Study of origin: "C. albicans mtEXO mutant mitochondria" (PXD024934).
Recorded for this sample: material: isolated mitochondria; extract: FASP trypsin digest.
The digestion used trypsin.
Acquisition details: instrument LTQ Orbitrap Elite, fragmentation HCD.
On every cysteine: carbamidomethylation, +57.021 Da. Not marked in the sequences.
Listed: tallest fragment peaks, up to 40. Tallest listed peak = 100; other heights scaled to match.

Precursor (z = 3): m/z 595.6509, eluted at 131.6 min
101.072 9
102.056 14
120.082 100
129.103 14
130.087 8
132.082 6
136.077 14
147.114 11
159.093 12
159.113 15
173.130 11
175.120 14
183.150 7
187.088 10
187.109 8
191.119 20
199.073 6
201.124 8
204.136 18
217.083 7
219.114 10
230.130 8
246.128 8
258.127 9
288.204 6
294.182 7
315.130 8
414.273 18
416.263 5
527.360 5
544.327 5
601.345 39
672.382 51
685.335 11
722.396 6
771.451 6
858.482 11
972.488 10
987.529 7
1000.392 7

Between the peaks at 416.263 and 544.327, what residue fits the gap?
The gap comes to 128.064. The residue that fits is glutamine (Q), residue mass 128.059.

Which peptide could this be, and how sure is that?
AWGEQLLESVAGQQIR (prob. 0.99)

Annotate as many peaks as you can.
101.072 imm(Q) | 102.056 imm(E) | 159.093 imm(W) | 175.120 y1 | 230.130 a2 | 258.127 b2 | 288.204 y2 | 315.130 int. GEQ | 416.263 y3 | 544.327 y4 | 601.345 y5 | 672.382 y6 | 685.335 b6 | 771.451 y7 | 858.482 y8 | 987.529 y9

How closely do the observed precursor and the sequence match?
Error in ppm: +5.1 (calculated m/z 595.6478).

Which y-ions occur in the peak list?
y1, y2, y3, y4, y5, y6, y7, y8 and y9.

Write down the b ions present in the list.
b2 and b6.